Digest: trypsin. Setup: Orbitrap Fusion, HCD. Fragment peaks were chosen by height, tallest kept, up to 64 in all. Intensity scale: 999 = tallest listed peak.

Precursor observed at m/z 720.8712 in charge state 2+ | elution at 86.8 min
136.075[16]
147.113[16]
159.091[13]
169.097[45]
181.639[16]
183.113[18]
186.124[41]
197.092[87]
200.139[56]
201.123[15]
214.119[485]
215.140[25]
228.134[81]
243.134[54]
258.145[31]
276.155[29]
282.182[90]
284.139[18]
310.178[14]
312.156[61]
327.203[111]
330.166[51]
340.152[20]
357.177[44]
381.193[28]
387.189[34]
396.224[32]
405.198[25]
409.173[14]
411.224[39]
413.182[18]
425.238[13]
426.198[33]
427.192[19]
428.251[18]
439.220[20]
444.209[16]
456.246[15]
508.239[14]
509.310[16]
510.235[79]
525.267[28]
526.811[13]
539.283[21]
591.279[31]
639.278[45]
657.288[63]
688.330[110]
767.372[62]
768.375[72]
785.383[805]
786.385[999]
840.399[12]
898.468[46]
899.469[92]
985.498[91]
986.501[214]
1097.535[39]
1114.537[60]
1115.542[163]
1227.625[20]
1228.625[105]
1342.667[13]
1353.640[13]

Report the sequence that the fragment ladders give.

A neutral mass of 1439.728 Da follows from the precursor at m/z 720.8712 with charge 2+.

y series from the C-terminal end, starting value H2O + H+ (19.018):
y1 147.113: +128.095 = K
y2 276.155: +129.042 = E
y3 405.198: +129.043 = E
y4 591.279: +186.081 = W
y5 688.330: +97.051 = P
y6 785.383: +97.053 = P
y7 898.468: +113.085 = L/I
y8 985.498: +87.030 = S
y9 1114.537: +129.039 = E
y10 1227.625: +113.088 = L/I
Subtract the last y ion from the whole peptide (MH+): 213.11 = a mass that would fit G + R, or N + V

Take a proton (1.007) as the start and read the b series from the N-terminus:
b2 214.119: +213.112 = a mass that would fit G + R, or N + V
b3 327.203: +113.084 = L/I
b4 456.246: +129.043 = E

These singly charged ions give only part of the sequence: (213.112 Da)LESLPPWEEK. I and L are not distinguished.

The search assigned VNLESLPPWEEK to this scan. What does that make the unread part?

213.112 = VN (calculated 213.111)
Total: 1439.730 Da calculated, 1439.728 Da from the precursor.

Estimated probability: 0.99
Matched peaks:
y1 147.113
y2 276.155
y3 405.198
y4 591.279
y5 688.330
y6 785.383
y7 898.468
y8 985.498
y9 1114.537
y10 1227.625
b2 214.119
b3 327.203
b4 456.246
y2-H2O 258.145
y3-H2O 387.189
y6-H2O 767.372
b2-NH3 197.092
b3-NH3 310.178
b4-NH3 439.220
b5-H2O 525.267
a2 186.124
a4 428.251
int SL-H2O 183.113
int NL-CO 200.139
int SL 201.123
int LE-CO 215.140
int NL 228.134
int LE 243.134
int PW 284.139
int LES-H2O 312.156
int LES 330.166
int NLE 357.177
int PPW 381.193
int PWE 413.182
int NLES 444.209
int PPWE 510.235
int PPWEE 639.278
imm W 159.091